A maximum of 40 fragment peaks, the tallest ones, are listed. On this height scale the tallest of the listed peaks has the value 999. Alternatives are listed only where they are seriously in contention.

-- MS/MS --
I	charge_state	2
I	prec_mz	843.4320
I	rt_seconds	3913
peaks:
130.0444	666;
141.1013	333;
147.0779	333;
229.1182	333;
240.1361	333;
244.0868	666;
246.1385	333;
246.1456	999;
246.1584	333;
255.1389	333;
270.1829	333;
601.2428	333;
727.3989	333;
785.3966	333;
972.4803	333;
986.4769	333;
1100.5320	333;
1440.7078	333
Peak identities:
  147.0779 y1+ +Q
  246.1456 y2+ +V
  229.1182 b2+ +EV
  727.3989 b6+
  1440.7078 b12+
Ranked matches:
1. EVLQKEDELNEIVQ (80%)

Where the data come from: Sample organism: Chlamydomonas reinhardtii. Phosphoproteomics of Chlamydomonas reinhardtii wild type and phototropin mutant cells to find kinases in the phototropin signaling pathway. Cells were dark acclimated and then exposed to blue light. Peptides were generated by digestion with trypsin. Instrument for these spectra: TripleTOF 5600.